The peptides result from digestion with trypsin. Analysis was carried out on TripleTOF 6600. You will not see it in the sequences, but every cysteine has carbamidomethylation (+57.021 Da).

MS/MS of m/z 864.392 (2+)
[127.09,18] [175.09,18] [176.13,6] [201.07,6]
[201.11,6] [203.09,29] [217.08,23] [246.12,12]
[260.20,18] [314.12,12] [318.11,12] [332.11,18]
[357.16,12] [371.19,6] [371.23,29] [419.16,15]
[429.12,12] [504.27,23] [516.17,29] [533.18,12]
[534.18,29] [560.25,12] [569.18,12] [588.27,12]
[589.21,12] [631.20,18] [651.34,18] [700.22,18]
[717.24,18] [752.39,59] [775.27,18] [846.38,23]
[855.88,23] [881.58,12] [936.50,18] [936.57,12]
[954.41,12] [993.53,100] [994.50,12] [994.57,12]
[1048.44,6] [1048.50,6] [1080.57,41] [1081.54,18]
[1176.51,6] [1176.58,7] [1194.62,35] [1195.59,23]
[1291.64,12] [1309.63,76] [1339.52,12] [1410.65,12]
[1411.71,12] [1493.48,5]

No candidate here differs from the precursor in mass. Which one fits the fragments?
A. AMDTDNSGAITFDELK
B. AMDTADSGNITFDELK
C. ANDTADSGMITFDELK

A fits best.

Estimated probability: 99%
Peak labels: 993.53 [y9], 1309.63 [y12], 752.39 [y6], 1080.57 [y10], 1194.62 [y11], 203.09 [b2], 371.23 [y3-H2O], 516.17 [b5-H2O], 534.18 [b5], 855.88 [p-NH3 2+], 504.27 [y4], 175.09 [a2], 260.20 [y2], 631.20 [b6-NH3], 651.34 [y5], 717.24 [b7-H2O], 775.27 [b8-NH3], 936.50 [y8], 419.16 [b4], 318.11 [b3], 1291.64 [y12-H2O], 1339.52 [b13], 1176.58 [y11-H2O]